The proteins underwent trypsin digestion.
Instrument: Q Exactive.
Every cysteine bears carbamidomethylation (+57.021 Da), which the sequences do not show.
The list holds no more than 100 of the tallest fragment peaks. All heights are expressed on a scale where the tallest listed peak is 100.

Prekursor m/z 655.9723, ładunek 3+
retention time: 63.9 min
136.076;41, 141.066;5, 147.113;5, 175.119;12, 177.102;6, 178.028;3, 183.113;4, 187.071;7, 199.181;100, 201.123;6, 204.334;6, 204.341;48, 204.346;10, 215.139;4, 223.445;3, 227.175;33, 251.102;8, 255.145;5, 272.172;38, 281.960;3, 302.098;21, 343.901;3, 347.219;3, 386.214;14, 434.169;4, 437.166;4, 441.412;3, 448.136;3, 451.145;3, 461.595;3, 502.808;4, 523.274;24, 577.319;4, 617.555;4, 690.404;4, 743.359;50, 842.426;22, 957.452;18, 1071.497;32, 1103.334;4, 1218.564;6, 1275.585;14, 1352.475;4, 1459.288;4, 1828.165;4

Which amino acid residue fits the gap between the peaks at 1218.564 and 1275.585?
The spacing comes out at 57.021. That corresponds to glycine (G), residue mass 57.021.

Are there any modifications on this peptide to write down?
Negative.

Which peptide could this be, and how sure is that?
ILADDYGFNDVGYHNPR
Estimated confidence: confident
Close rivals: none

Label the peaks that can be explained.
imm. Y at 136.076, y1 at 175.119, int(AD) at 187.071, a2 at 199.181, b2 at 227.175, y2-NH3 at 255.145, y2 at 272.172, int(ADD) at 302.098, y3 at 386.214, int(GFND) at 434.169, int(DDYG) at 451.145, y4 at 523.274, y6 at 743.359, y7 at 842.426, y8 at 957.452, y9 at 1071.497, y10 at 1218.564, y11 at 1275.585